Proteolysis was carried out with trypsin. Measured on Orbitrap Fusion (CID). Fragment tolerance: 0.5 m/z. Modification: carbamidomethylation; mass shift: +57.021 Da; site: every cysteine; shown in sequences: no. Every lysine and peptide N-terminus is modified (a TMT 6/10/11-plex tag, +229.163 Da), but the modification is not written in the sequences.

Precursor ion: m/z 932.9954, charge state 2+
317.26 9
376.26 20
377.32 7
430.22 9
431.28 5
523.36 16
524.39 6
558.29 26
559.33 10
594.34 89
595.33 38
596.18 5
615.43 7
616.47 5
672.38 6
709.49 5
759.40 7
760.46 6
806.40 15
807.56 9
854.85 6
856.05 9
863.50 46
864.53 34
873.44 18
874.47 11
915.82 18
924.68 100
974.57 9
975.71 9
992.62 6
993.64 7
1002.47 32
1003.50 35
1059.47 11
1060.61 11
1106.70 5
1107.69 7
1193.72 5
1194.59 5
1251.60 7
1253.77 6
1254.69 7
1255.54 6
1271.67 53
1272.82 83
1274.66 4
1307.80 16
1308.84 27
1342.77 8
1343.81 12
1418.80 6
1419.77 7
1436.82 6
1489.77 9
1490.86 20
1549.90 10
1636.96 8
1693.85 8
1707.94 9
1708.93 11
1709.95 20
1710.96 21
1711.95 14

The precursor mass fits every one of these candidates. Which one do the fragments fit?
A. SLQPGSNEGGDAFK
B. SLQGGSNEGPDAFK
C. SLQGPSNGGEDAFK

Candidate B: SLQGGSNEGPDAFK.

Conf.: 0.99
Explained peaks: b1 = 317.26; y1 = 376.26; y1 isotope = 377.32; b2 = 430.22; y2 = 523.36; y2 isotope = 524.39; b3 = 558.29; b3 isotope = 559.33; y3 = 594.34; y3 isotope = 595.33; b4 = 615.43; b5 = 672.38; b6 = 759.40; y5 = 806.40; y5 isotope = 807.56; y6 = 863.50; b7 = 873.44; b7 isotope = 874.47; y7-H2O or a8 = 974.57; y7 = 992.62; b8 = 1002.47; b9 = 1059.47; y9 = 1193.72; b11-NH3 = 1254.69; b11-NH3 isotope = 1255.54; b11 = 1271.67; y11 = 1307.80; b12 = 1342.77; y12-NH3 = 1418.80; b13 = 1489.77